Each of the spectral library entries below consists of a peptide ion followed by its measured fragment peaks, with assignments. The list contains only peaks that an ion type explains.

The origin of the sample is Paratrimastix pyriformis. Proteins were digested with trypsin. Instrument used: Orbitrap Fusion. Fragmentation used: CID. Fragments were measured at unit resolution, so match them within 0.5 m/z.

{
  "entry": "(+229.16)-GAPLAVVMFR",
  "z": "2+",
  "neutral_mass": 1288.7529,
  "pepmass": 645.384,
  "mzs": [259.18, 287.24, 305.26, 322.35, 330.34, 358.25, 359.14, 436.21, 453.21, 455.21, 535.21, 540.31, 552.25, 568.34, 611.39, 636.38, 639.36, 640.51, 651.39, 710.46, 722.37, 723.54, 738.56, 809.54, 835.52, 837.62, 932.70, 968.65, 1003.62, 1087.70, 1115.72],
  "intensities": [5, 22, 13, 3, 27, 39, 2, 15, 5, 3, 6, 4, 7, 15, 10, 13, 29, 2, 4, 3, 8, 1, 57, 2, 3, 45, 100, 30, 9, 3, 16],
  "ion": ["a(1)", "b(1)", "y(2)-NH3", "y(2)", "a(2)", "b(2)", "b(2) isotope", "y(3)-NH3", "y(3)", "b(3)", "y(4)-NH3", "a(4)", "y(4)", "b(4)", "a(5)", "prec-H2O++", "b(5)", "b(5) isotope", "y(5)", "a(6)", "y(6)", "y(6) isotope", "b(6)", "a(7)", "y(7)", "b(7)", "y(8)", "b(8)", "y(9)", "a(9)", "b(9)"]
}
Posterior probability: 0.99

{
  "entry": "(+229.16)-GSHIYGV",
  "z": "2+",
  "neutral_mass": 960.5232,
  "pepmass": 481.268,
  "mzs": [136.04, 175.13, 312.73, 338.21, 374.16, 394.27, 422.71, 451.34, 472.37, 511.23, 512.26, 596.32, 624.37, 625.33, 787.41],
  "intensities": [3, 2, 60, 42, 3, 100, 65, 5, 24, 45, 2, 4, 86, 8, 2],
  "ion": ["imm. Y", "y(2)", "b(4)++", "y(3)", "b(2)", "b(5)++", "b(6)++", "y(4)", "prec-H2O++", "b(3)", "b(3) isotope", "a(4)", "b(4)", "b(4) isotope", "b(5)"]
}
Posterior probability: 0.95